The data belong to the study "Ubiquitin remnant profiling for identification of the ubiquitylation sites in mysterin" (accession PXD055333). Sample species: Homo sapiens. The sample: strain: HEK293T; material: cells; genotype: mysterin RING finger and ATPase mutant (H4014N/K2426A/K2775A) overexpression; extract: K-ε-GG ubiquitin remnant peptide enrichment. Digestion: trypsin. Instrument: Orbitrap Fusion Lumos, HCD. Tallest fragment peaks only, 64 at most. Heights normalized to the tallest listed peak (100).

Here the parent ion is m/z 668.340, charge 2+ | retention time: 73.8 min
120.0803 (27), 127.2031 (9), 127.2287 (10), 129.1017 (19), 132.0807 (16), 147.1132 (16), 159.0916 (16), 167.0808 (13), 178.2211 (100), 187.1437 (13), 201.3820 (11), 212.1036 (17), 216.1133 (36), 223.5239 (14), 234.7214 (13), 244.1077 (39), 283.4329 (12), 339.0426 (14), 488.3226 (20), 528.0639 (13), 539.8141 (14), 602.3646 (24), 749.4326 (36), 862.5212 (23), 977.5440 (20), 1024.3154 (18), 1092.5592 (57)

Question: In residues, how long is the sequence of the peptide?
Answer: Its length is 10 residues.

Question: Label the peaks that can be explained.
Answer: 147.1132 (y1); 488.3226 (y3); 602.3646 (y4); 749.4326 (y5); 862.5212 (y6); 977.5440 (y7); 1092.5592 (y8); 244.1077 (b2); 129.1017 (y1-H2O); 216.1133 (a2); 120.0803 (Imm-F); 159.0916 (Imm-W)

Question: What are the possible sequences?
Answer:
#1 GWDDLFNK[+114.0429]VK (prob. 0.99)